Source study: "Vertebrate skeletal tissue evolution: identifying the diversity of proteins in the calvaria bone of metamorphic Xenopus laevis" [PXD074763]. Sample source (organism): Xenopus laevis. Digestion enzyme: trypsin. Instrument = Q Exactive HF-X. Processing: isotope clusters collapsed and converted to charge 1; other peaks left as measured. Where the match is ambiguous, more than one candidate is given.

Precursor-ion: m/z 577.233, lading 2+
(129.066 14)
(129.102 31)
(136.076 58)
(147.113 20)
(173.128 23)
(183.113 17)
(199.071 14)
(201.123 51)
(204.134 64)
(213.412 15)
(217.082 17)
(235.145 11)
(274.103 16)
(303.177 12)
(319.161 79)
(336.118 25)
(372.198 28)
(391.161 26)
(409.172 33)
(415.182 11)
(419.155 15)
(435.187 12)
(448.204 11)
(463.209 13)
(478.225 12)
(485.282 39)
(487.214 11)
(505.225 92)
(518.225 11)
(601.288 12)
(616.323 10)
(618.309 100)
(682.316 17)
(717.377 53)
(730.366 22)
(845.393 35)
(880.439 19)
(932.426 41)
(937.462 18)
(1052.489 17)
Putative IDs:
1. (pyro)-QC(cam)EAGFSESR, probability 0.60
Marked peaks: 478.225 is y4; 682.316 is y6